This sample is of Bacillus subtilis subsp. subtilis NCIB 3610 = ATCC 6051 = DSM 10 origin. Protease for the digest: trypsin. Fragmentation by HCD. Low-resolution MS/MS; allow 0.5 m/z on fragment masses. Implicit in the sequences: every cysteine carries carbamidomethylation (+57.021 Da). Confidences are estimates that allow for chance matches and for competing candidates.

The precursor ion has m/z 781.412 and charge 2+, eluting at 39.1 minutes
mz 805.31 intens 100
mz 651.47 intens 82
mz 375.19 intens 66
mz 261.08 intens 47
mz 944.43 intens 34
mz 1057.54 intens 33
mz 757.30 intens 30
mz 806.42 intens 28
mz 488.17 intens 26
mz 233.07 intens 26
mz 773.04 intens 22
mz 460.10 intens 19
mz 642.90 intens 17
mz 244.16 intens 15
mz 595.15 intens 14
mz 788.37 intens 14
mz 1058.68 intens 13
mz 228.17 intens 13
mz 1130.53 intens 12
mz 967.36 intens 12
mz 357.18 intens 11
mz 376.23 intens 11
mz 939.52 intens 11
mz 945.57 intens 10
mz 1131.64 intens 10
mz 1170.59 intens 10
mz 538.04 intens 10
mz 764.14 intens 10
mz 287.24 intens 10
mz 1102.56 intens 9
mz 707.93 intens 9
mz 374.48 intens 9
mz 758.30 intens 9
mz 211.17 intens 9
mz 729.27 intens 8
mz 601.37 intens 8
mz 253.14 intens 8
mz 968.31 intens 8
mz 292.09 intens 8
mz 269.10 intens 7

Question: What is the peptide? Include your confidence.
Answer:
  MENLLRPIYQER, 0.99

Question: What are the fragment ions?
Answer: 233.07 -> a2, 261.08 -> b2, 357.18 -> b3-H2O, 375.19 -> b3, 376.23 -> b3 13C, 460.10 -> a4, 488.17 -> b4, 538.04 -> y8²⁺, 595.15 -> y4, 601.37 -> b5, 651.47 -> y10²⁺, 757.30 -> b6, 758.30 -> b6 13C, 788.37 -> y6-NH3, 805.31 -> y6, 806.42 -> y6 13C, 944.43 -> y7-NH3, 945.57 -> y7-NH3 13C, 967.36 -> b8, 968.31 -> b8 13C, 1057.54 -> y8-NH3, 1058.68 -> y8-NH3 13C, 1102.56 -> a9, 1130.53 -> b9, 1131.64 -> b9 13C, 1170.59 -> y9-NH3

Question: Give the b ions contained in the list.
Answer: b2, b3, b4, b5, b6, b8 and b9.

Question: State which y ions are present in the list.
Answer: y4, y6, y8 and y10.